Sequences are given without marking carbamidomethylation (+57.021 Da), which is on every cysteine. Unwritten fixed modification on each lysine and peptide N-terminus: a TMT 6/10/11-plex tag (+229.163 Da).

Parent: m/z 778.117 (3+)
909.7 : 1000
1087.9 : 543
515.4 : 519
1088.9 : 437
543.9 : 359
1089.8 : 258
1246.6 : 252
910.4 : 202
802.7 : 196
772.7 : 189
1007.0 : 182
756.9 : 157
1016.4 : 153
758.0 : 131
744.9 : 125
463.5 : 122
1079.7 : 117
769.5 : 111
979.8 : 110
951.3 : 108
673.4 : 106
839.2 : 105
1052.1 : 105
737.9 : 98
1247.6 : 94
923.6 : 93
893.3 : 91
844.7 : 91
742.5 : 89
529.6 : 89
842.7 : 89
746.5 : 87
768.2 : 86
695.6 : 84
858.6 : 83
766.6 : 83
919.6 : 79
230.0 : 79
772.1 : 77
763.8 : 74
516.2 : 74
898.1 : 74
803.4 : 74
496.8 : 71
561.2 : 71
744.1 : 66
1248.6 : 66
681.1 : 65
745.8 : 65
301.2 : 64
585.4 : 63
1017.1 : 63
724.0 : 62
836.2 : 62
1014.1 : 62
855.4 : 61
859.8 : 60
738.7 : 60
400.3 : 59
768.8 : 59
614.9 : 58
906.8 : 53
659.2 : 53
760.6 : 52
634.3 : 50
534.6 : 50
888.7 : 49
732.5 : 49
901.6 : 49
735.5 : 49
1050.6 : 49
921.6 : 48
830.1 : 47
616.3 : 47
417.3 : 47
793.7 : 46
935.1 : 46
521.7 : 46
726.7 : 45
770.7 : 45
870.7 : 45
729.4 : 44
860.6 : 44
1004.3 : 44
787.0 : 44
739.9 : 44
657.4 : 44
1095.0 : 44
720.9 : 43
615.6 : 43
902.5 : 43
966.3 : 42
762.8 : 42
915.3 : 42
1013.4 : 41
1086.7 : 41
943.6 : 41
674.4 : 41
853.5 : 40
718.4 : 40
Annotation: y5 = 616.3, y7 = 858.6, y10 = 1246.6, y11^2 = 802.7, y13^2 = 909.7, y15^2 = 1016.4, b1 = 301.2, b2 = 400.3, b3 = 515.4, b5 = 729.4, b6 = 1086.7, b6^2 = 543.9, b9^2 = 737.9, b13^2 = 979.8, b15^2 = 1079.7, b3+i = 516.2, y10+i = 1247.6
Leading candidate: AVDLTKPYQNQQLSIR
Confidence in the match: high, 99%
Other contenders: none in contention
Modified residues: only the fixed ones
Chemical formula: C98[13C]8H176N26[15N]2O30
Theoretical neutral mass: 2331.3316 Da
Matched intensity: 33%
From protein: Serine-rich coiled-coil domain-containing protein 2 (CCSER2, Q9H7U1)
Protein positions: 247-262
Organism: Homo sapiens
Precursor neutral mass: 2331.329 Da

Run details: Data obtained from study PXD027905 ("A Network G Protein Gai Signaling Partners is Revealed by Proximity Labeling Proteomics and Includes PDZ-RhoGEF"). Organism: Homo sapiens. Digestion was done with trypsin. Which instrument and fragmentation? Orbitrap Fusion and CID. The fragment scans are low resolution (about ±0.5 m/z).